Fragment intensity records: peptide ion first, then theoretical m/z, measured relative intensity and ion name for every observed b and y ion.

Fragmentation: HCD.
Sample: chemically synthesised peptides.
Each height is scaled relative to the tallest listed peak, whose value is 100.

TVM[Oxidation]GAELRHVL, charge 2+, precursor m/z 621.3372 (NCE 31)
132.102 2 y1
201.123 38 b2
231.170 9 y2
348.159 14 b3
368.229 6 y3
447.761 5 y8++
506.256 25 b9++
521.279 80 y9++
524.330 8 y4
555.790 16 b10++
570.813 15 y10++
637.414 21 y5
766.457 27 y6
837.494 13 y7
874.445 10 b8
894.516 100 y8
1011.504 16 b9
1041.551 59 y9

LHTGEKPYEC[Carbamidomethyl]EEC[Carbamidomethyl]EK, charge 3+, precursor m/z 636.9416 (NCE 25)
147.113 3 y1
251.150 52 b2
276.155 1 y2
352.198 6 b3
436.186 2 y3
528.261 2 b9++
565.229 2 y4
608.277 1 b10++
622.234 6 y9++
666.357 1 b6
672.798 1 b11++
686.281 3 y10++
694.271 1 y5
737.319 1 b12++
779.313 16 y12++
829.837 100 y13++
854.302 6 y6
881.856 2 b14++
898.367 2 y14++
983.344 4 y7
1146.408 1 y8
1243.461 9 y9

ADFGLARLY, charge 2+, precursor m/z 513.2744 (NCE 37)
182.081 6 y1
187.071 12 b2
295.165 4 y2
391.161 3 b4
451.266 9 y3
522.303 49 y4
635.388 30 y5
692.409 100 y6
731.383 3 b7
839.477 29 y7
954.504 6 y8

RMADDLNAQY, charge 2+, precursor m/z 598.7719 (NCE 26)
182.081 28 y1
288.149 3 b2
310.140 20 y2
351.666 13 b6++
359.186 5 b3
381.177 5 y3
408.687 38 b7++
444.206 50 b8++
474.213 9 b4
495.220 2 y4
508.235 2 b9++
589.240 55 b5
702.324 61 b6
816.367 100 b7
887.404 79 b8
1015.463 42 b9

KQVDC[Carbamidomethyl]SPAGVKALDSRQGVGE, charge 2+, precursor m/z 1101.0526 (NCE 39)
148.060 1 y1
205.082 2 y2
257.161 9 b2
356.229 12 b3
471.256 7 b4
489.230 2 y5
580.307 2 y11++
631.287 2 b5
645.331 3 y6
718.319 5 b6
732.363 100 y7
742.397 3 y15++
847.390 12 y8
886.409 1 b8
960.474 9 y9
972.976 1 y19++
1031.512 18 y10
1042.499 2 b10
1159.607 16 y11
1241.631 2 b12
1258.675 3 y12
1315.696 7 y13
1386.734 4 y14
1483.786 11 y15

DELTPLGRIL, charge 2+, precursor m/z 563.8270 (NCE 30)
132.102 6 y1
245.077 47 b2
334.726 23 y6++
358.161 19 b3
385.250 6 y7++
441.738 2 b8++
458.309 7 y4
459.209 18 b4
571.393 4 y5
668.445 100 y6
769.493 26 y7
882.577 7 y8